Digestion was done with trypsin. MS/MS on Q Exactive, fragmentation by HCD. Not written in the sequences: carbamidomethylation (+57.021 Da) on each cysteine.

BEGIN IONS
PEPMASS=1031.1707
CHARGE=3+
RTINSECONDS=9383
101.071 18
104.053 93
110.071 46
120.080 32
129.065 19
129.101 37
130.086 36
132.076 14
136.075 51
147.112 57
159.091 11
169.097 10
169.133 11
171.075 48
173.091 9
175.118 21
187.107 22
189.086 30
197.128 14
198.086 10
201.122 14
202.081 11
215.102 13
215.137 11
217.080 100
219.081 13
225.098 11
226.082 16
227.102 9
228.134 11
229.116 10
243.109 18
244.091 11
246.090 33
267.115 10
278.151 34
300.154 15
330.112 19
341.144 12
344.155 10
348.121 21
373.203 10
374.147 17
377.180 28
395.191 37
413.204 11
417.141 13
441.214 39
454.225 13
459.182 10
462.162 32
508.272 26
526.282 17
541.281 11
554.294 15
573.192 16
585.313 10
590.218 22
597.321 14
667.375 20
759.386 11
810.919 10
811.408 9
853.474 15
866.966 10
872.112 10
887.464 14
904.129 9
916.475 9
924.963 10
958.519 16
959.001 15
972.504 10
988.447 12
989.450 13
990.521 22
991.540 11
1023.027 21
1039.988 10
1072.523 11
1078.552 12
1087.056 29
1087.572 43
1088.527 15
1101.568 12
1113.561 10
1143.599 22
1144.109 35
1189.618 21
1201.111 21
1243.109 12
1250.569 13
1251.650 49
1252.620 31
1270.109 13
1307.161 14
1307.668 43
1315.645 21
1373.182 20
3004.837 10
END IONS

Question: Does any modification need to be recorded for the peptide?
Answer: None.

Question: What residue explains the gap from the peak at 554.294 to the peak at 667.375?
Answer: Taking the difference yields 113.081, in agreement with leucine or isoleucine (L/I), residue mass 113.084.

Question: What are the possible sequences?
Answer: TDMNQTDIEQTIRDQIAQHSVLLYMK
Confidence: 0.99

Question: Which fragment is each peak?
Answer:
- y1 +K, 147.112
- y2 +M, 278.151
- y3 +Y, 441.214
- y4 +L, 554.294
- y5 +L, 667.375
- y7 +SV, 853.474
- y8 +H, 990.521
- y10 +AQ, 1189.618
- y16^2+, 958.519
- y18^2+ +EQ, 1087.056
- y19^2+ +I, 1143.599
- y20^2+ +D, 1201.111
- y21^2+ +T, 1251.650
- b2 +TD, 217.080
- b3 +M, 348.121
- b4 +N, 462.162
- b5 +Q, 590.218
- y1-H2O, 129.101
- y1-NH3, 130.086
- y9-NH3, 1101.568
- y18-NH3^2+, 1078.552
- y21-NH3^2+, 1243.109
- y22-NH3^2+, 1307.161
- b3-H2O, 330.112
- b5-NH3, 573.192
- a2, 189.086
- int. SV-H2O, 169.097
- int. SV, 187.107
- int. TI-H2O, 197.128
- int. DI-CO, 201.122
- int. TI, 215.137
- int. HS, 225.098
- int. DI, 229.116
- int. NQ, 243.109
- int. DQ, 244.091
- int. MN, 246.090
- int. NQT, 344.155
- int. MNQ, 374.147
- int. NQTD, 459.182
- imm Q, 101.071
- imm M, 104.053
- imm H, 110.071
- imm Y, 136.075
- y19^2+ M+1, 1144.109
- y22-NH3^2+ M+1, 1307.668

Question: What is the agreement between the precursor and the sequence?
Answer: The theoretical m/z is 1031.1777, which gives an error of -6.8 ppm.

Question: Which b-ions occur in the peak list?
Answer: b2, b3, b4 and b5.

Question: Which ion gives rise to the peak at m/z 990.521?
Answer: The ion y8 accounts for m/z 990.521: the last 8 residues (HSVLLYMK), charge 1+.